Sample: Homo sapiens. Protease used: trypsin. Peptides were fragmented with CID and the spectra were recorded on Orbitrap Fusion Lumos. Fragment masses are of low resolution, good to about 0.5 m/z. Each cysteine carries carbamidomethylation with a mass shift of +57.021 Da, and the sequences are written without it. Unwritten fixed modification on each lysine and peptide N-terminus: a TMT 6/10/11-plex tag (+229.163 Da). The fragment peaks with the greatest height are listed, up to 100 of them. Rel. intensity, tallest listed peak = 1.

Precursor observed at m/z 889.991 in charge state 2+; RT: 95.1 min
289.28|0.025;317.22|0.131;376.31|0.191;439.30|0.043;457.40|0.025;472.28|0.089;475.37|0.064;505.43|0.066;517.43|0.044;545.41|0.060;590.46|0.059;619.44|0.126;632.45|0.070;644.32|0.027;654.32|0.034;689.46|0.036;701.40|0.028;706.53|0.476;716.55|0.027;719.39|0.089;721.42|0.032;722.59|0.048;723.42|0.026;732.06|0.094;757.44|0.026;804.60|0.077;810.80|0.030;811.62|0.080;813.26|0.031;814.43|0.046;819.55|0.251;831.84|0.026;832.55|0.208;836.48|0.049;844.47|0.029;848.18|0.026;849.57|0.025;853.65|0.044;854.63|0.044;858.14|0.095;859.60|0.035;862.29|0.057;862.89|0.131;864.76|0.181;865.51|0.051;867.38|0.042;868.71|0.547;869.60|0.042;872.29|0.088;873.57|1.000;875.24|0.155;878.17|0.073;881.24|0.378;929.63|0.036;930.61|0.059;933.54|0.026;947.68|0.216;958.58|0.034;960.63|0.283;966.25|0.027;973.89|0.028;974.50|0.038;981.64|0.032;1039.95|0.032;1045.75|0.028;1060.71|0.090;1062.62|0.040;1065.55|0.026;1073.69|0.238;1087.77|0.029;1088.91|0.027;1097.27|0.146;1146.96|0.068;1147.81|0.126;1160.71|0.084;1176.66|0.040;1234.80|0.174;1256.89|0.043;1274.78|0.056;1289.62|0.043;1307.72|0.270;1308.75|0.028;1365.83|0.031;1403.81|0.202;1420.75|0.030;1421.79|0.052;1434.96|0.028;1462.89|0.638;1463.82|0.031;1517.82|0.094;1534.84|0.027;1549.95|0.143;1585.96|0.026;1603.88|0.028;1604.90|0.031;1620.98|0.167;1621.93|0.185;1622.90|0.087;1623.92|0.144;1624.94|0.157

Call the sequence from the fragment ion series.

The neutral mass calculated from the precursor m/z 889.991 and charge 2+ is 1777.967 Da.

y ladder, read from the C-terminal end, beginning with water plus a proton (19.018):
y1 376.31: +357.29 = K(+229.16)
y2 505.43: +129.12 = E
y3 619.44: +114.01 = N
y4 706.53: +87.09 = S
y5 819.55: +113.02 = L/I
y6 947.68: +128.13 = Q
y7 1060.71: +113.03 = L/I
y8 1147.81: +87.10 = S
y9 1234.80: +86.99 = S
y10 1365.83: +131.03 = M
y11 1462.89: +97.06 = P
Remaining mass between the last y ion and MH+: 316.08 = S with the terminal +229.16

In the b series, reading runs from the N-terminus and begins at a proton (1.007):
b1 317.22: +316.21 = S with the terminal +229.16
b3 545.41: +228.19 = possibly D + L/I, or E + V, or M + P, or N + N (order not shown)
b4 632.45: +87.04 = S
b5 719.39: +86.94 = S
b6 832.55: +113.16 = L/I
b7 960.63: +128.08 = Q
b8 1073.69: +113.06 = L/I
b9 1160.71: +87.02 = S
b10 1274.78: +114.07 = N
b11 1403.81: +129.03 = E
Remainder from the last b ion to MH+ minus water: 357.15 = K(+229.16)

For the matched peptide, SPMSSLQISNEK, the calculated mass is 1777.965 Da. Note that the steps do not separate L from I.

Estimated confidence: 0.99
Annotated peaks:
m/z 289.28: a_1
m/z 317.22: b_1
m/z 376.31: y_1
m/z 505.43: y_2
m/z 517.43: a_3
m/z 545.41: b_3
m/z 619.44: y_3
m/z 632.45: b_4
m/z 689.46: y_4-NH3
m/z 701.40: b_5-H2O
m/z 706.53: y_4
m/z 719.39: b_5
m/z 732.06: y_11^2
m/z 804.60: a_6
m/z 819.55: y_5
m/z 832.55: b_6
m/z 881.24: p-H2O^2
m/z 929.63: y_6-H2O
m/z 930.61: y_6-NH3
m/z 947.68: y_6
m/z 960.63: b_7
m/z 1060.71: y_7
m/z 1073.69: b_8
m/z 1147.81: y_8
m/z 1160.71: b_9
m/z 1234.80: y_9
m/z 1274.78: b_10
m/z 1365.83: y_10
m/z 1403.81: b_11
m/z 1462.89: y_11
m/z 1463.82: y_11 iso1